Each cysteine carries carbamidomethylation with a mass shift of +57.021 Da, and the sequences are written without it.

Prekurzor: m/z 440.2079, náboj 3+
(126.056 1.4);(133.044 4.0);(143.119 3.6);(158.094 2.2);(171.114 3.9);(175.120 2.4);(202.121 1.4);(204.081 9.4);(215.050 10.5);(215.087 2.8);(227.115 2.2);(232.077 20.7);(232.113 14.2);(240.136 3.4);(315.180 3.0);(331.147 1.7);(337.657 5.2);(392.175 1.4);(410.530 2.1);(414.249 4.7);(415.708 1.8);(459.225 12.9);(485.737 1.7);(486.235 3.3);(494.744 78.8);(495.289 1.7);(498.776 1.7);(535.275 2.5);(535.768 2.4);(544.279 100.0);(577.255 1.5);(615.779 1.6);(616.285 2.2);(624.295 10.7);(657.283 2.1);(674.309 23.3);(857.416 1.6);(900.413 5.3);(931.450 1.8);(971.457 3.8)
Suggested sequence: ACVASRPGQCGR
Probability correct: 99%
Modified residues: only the fixed ones; Precursor error: -0.9 ppm; Matched intensity: 88%; Bonds covered: 9 of 11; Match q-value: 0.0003; Residues whose order the peaks leave open: G8-Q9, C10-G11
Fragment ions:
544.28,y10^2
494.74,y9^2
674.31,y6
232.08,b2
459.23,y8^2
624.30,y11^2
204.08,a2
900.41,y8-17
337.66,y6^2
414.25,internal VASR
133.04,C(cam) immonium
171.11,internal VA
971.46,y9-17
143.12,internal VA-28
486.24,y9-17^2
315.18,internal ASR
535.28,y10-18^2
175.12,y1
535.77,y10-17^2
158.09,y1-17
616.29,y11-17^2 13C
657.28,y6-17
415.71,y7^2
485.74,y9-18^2
331.15,b3
615.78,y11-17^2
577.26,y5
392.18,y3

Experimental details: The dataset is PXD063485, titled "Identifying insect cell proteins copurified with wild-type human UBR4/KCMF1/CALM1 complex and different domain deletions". The material is from Trichoplusia ni. The sample: strain: High Five cells; material: purified recombinant human UBR4/KCMF1/CALM1 complex with copurified insect proteins; extract: HisTrap affinity and size-exclusion purification. Cleavage enzyme: trypsin. Tandem mass spectra were obtained on Orbitrap Exploris 480 by means of HCD fragmentation.